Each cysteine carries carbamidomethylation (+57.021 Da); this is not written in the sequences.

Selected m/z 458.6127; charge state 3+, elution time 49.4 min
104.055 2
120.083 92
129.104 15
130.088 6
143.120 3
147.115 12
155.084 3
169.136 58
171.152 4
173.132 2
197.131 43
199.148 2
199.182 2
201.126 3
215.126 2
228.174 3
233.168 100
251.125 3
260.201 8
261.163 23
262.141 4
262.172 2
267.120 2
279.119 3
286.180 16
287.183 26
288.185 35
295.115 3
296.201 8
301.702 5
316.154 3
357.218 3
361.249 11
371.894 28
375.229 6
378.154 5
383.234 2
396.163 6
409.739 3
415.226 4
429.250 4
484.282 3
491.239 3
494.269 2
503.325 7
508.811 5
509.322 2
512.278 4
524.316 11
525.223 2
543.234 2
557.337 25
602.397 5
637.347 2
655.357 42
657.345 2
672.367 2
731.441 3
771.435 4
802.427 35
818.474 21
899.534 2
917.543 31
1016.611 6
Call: FLPVVSEVKLDK
Certainty: 0.99
PTMs: none | Elemental formula: C65H108N14O18 | Matched intensity: 70% | Cleavages seen: 10 of 11 | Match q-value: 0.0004 | Neutral mass: 1372.816 Da
Identified fragments: 120.08 Imm-F | 129.10 y1-H2O | 130.09 y1-NH3 | 147.12 y1 | 169.14 int. PV-CO | 171.15 int. VV-CO | 197.13 int. PV | 199.15 int. VV | 228.17 int. VK | 233.17 a2 | 261.16 b2 | 262.14 y2 | 286.18 int. VVS | 296.20 int. PVV | 301.70 y5 2+ | 316.15 int. VSE | 357.22 y3-H2O | 371.89 y10 3+ | 375.23 y3 | 383.23 int. PVVS | 409.74 y7 2+ | 415.23 int. VVSE | 503.33 y4 | 508.81 y9 2+ | 512.28 int. PVVSE | 557.34 y10 2+ | 602.40 y5 | 731.44 y6 | 818.47 y7 | 899.53 y8-H2O | 917.54 y8 | 1016.61 y9
Likely co-fragmented peptide: IFMYTLK, 2+, precursor 458.26. Ions: 260.20 y2 | 361.25 y3 | 524.32 y4 | 655.36 y5 | 802.43 y6

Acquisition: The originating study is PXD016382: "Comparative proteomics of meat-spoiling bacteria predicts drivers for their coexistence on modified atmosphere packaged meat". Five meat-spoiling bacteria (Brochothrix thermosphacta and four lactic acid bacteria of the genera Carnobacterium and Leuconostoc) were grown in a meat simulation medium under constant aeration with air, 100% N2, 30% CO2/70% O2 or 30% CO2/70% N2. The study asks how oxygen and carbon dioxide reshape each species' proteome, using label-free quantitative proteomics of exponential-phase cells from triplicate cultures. Recorded for this sample: material: bacterial cells; medium: meat simulation medium; time: exponential growth phase. Protein cleavage by trypsin. Acquisition: HCD on Q Exactive HF-X.